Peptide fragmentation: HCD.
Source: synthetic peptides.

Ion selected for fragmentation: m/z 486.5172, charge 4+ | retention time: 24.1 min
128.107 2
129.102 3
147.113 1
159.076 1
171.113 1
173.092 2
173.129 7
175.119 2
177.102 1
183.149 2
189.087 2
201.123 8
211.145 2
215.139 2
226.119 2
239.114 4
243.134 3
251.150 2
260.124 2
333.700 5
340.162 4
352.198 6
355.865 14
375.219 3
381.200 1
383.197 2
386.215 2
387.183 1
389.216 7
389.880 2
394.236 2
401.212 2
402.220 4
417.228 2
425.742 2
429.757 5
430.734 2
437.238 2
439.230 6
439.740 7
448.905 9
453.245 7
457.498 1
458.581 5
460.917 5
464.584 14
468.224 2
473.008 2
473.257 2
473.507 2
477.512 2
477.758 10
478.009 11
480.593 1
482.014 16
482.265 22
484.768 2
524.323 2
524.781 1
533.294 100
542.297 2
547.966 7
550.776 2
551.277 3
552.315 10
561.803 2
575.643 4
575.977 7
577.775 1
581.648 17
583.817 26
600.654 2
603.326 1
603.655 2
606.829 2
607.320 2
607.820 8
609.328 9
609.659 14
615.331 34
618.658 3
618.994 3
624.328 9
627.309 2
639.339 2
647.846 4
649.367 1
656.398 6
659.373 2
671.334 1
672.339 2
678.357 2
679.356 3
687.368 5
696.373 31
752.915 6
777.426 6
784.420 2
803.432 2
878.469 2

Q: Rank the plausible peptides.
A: VTTHIPQTPVRPETPNR
Confidence: very high, 99%
Also possible: none in contention

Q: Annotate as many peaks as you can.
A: 173.129 (a2), 175.119 (y1), 183.149 (internal IP-CO), 201.123 (b2), 211.145 (internal IP), 226.119 (internal PQ), 239.114 (internal TH), 251.150 (internal HI), 340.162 (internal TTH), 352.198 (internal THI), 355.865 (y9+++), 386.215 (y3), 389.216 (b7++), 430.734 (b8-H2O++), 439.230 (b4), 439.740 (b8++), 453.245 (internal TTHI), 464.584 (y12+++), 482.014 (p-H2O++++), 482.265 (p-NH3++++), 484.768 (y8++), 524.323 (a5), 524.781 (y9-NH3++), 533.294 (y9++), 547.966 (y14+++), 552.315 (b5), 581.648 (y15+++), 583.817 (y10++), 615.331 (y16+++), 639.339 (y11-NH3++), 647.846 (y11++), 649.367 (b6), 687.368 (y12-H2O++), 696.373 (y12++), 752.915 (y13++), 777.426 (b7), 878.469 (b8)

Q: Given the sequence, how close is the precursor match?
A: The theoretical value, m/z 486.5169, yields a relative error of +0.6 ppm.